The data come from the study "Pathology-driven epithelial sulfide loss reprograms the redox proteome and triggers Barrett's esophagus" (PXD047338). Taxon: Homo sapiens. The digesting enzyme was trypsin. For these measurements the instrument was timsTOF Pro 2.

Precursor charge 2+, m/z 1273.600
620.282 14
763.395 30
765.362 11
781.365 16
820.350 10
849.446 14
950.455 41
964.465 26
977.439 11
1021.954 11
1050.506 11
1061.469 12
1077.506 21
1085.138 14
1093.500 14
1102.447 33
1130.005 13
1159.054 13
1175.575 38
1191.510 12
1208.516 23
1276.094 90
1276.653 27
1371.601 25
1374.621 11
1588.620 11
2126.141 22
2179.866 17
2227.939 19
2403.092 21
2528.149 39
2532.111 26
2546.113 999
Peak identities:
b5 620.282
y7 849.446
y8 964.465
b8 977.439
y9 1093.500
b10 1175.575
y10-NH3 1191.510
y20-NH3²⁺ 1208.516
y11 1371.601
First choice: LVEYDIDEVVYDEDSPYQNIK
Estimated probability: 90%
Molecular formula: C114H168N24O42; Theoretical neutral mass: 2545.1748 Da; Bonds covered: 6 of 20; Protein's organism: Homo sapiens